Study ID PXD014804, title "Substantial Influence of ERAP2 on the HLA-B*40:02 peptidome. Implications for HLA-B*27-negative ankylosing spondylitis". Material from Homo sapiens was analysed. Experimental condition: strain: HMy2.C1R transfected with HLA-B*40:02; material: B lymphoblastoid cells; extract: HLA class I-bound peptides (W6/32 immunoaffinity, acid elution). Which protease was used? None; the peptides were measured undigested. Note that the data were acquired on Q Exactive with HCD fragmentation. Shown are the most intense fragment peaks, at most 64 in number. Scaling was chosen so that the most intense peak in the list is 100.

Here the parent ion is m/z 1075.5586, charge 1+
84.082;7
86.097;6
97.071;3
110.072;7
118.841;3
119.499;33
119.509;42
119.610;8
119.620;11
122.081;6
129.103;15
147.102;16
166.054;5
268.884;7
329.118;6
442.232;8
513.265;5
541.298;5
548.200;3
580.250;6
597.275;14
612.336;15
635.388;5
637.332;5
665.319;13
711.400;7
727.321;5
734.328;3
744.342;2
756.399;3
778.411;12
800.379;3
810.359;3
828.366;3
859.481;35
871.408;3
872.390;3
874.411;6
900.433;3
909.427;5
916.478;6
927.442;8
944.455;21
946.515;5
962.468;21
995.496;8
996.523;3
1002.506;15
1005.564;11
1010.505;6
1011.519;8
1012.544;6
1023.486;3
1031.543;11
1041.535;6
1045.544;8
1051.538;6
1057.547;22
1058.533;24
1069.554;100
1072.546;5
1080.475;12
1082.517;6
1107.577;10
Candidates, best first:
- SESHRFTVL (0.99)
Elemental formula: C47H74N14O15 | Monoisotopic mass: 1074.5458 Da | Backbone bonds with an ion: 5 of 8 | Protein's organism: Homo sapiens
Fragment ions:
86.097	immonium L/I
110.072	immonium H
580.250	b5-NH3
597.275	b5
635.388	y5
727.321	b6-NH3
744.342	b6
828.366	b7-NH3
859.481	y7
944.455	b8
1057.547	precursor-H2O
1058.533	precursor-NH3